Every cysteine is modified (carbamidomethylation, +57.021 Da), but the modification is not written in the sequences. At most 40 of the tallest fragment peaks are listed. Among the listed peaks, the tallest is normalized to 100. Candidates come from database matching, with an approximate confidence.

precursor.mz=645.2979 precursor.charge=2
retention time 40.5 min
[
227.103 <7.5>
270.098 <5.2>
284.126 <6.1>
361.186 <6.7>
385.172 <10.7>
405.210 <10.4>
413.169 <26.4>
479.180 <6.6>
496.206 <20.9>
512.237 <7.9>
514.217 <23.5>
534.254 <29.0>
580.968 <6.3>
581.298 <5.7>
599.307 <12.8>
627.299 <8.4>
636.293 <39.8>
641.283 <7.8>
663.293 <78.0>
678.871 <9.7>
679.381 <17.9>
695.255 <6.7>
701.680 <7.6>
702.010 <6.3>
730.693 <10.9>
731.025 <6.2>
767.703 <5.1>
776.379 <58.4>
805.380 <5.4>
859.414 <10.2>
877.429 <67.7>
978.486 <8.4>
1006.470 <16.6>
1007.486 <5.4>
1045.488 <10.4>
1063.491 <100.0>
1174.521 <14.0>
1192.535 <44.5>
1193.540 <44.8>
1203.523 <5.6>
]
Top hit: PEGETIEETER, high, 99%
Mods: none
Chemical formula: C52H84N14O24
Mass error: +2.3 ppm
Bonds covered: 8 of 10
Interpreted peaks:
227.103  b2
284.126  b3
385.172  a4
405.210  y3
413.169  b4
496.206  b5-H2O
514.217  b5
534.254  y4
599.307  a6
627.299  b6
636.293  parent-H2O^2
663.293  y5
776.379  y6
859.414  y7-H2O
877.429  y7
1006.470  y8
1045.488  y9-H2O
1063.491  y9
1174.521  y10-H2O
1192.535  y10
1193.540  y10 isotope

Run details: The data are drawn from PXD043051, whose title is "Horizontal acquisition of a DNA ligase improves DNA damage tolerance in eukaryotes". The sample material stems from Adineta vaga. Sample conditions: material: whole animal soluble protein extract. The digest was prepared with trypsin. The instrument used was timsTOF Pro.